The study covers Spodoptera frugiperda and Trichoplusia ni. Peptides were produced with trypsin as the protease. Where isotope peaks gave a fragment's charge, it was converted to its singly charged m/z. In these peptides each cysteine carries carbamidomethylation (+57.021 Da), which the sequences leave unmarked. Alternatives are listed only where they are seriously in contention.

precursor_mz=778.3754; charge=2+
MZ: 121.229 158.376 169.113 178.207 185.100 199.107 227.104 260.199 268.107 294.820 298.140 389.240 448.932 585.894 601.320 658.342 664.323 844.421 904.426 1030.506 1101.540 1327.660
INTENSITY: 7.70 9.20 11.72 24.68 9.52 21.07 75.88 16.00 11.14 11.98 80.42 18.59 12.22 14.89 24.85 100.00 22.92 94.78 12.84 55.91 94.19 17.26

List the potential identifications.
* LDPEAWWGPN[+0.9840]ELK [near certain, 98%]

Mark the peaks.
ion	m/z
y2 +LK	260.199
y3 +E	389.240
y5 +PN[+0.9840]	601.320
y6 +G	658.342
y7 +W	844.421
y8 +W	1030.506
y9 +A	1101.540
y11^2 +PE	664.323
int(PE-CO)	199.107
int(PE)	227.104
int(PEA)	298.140

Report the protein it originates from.
LOW QUALITY PROTEIN: juvenile hormone epoxide hydrolase-like (LOC113501465, A0A7E5WCH2, Trichoplusia ni), residues 32 to 44.

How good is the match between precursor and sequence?
Since the calculated m/z is 778.3750, the error works out to +0.5 ppm.